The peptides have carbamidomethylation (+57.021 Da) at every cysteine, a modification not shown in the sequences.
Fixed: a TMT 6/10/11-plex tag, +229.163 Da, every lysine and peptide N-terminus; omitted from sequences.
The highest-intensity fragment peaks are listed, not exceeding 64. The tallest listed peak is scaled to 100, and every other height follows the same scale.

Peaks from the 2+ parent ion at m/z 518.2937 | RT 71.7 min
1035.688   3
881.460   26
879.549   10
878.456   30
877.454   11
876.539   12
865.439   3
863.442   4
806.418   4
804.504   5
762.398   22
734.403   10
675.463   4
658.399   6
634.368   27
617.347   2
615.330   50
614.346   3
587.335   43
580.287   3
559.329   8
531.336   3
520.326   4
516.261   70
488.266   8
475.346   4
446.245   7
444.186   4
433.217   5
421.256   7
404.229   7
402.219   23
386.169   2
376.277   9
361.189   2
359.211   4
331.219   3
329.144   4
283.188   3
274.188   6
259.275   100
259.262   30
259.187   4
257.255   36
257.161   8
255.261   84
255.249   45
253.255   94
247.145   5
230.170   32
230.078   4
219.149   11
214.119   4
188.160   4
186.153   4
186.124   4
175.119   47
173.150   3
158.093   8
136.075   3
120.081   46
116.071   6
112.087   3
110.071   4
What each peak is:
m/z 175.119: y1
m/z 274.188: y2
m/z 421.256: y3
m/z 520.326: y4
m/z 634.368: y5
m/z 402.219: b2
m/z 516.261: b3
m/z 615.330: b4
m/z 762.398: b5
m/z 158.093: y1-NH3
m/z 257.161: y2-NH3
m/z 404.229: y3-NH3
m/z 617.347: y5-NH3
m/z 488.266: a3
m/z 587.335: a4
m/z 734.403: a5
m/z 329.144: internal DNV
m/z 361.189: internal NVF
m/z 112.087: imm. R-NH3
m/z 120.081: imm. F
m/z 230.170: tag ion
Potential peptides: {"GDNVFVR": 0.98}
Chemical formula: C43[13C]4H75N12[15N]O13; Calculated mass: 1034.5712 Da; Precursor mass error: +1.6 ppm; Explained intensity: 41%; Bond coverage: 5 of 6; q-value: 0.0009; Species: Mytilus galloprovincialis; Observed mass: 1034.573 Da; Residues whose order the peaks leave open: G1-D2

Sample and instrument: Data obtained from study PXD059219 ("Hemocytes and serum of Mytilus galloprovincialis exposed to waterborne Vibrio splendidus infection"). Species: Mytilus galloprovincialis. Sample details: run type: fraction series; material: hemocytes; tmt mix: 5 control and 5 Vibrio splendidus infected pools; fraction: high pH fraction 4. Proteins were cut into peptides with trypsin. Analysis was carried out on LTQ Orbitrap Elite.